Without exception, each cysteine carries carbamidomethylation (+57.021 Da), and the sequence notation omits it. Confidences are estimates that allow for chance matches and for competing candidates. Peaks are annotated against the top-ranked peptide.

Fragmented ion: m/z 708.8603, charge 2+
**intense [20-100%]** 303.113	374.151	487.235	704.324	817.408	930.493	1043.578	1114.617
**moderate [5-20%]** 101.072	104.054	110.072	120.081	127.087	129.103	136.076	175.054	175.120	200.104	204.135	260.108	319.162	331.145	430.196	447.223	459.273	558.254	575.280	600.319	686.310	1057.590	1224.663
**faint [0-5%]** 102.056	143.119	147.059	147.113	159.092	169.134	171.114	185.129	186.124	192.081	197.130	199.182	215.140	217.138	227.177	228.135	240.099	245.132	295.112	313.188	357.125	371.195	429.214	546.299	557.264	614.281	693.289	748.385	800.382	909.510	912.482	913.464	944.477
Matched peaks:
  147.113 y(1)
  204.135 y(2)
  319.162 y(3)
  447.223 y(4)
  575.280 y(5)
  704.324 y(6)
  817.408 y(7)
  930.493 y(8)
  1043.578 y(9)
  1114.617 y(10)
  175.054 b(1)
  303.113 b(2)
  374.151 b(3)
  487.235 b(4)
  600.319 b(5)
  129.103 y(1)-18
  186.124 y(2)-18
  429.214 y(4)-18
  430.196 y(4)-17
  558.254 y(5)-17
  686.310 y(6)-18
  800.382 y(7)-17
  912.482 y(8)-18
  913.464 y(8)-17
  1224.663 y(11)-18
  357.125 b(3)-17
  147.059 a(1)
  185.129 internal-AL
  199.182 internal-LI-28
  200.104 internal-QA
  227.177 internal-LI
  313.188 internal-QAL
  371.195 internal-LEQ
  101.072 immonium Q
  102.056 immonium E
  104.054 immonium M
Assignment: (+43.01)-MQALILEQQDGK
Certainty: 90%
Next best: none close
Mods: carbamylation on the N-terminus
Chemical formula: C59H101N17O21S
Calculated mass: 1415.7079 Da
Matched intensity: 82%
Cleavages seen: 11 of 11
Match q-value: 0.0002
Measured neutral mass: 1415.706 Da

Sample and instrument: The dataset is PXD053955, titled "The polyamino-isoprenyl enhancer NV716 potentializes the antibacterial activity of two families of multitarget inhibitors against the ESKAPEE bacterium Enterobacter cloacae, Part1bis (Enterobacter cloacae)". This sample is of Enterobacter cloacae origin. Sample details: strain: ATCC 23355; material: cell lysate; extract: streptavidin enrichment of click-labelled proteins. The sample was digested using trypsin. Mass spectrometer: Q Exactive Plus. Note that fragments of known charge are reported as if singly charged.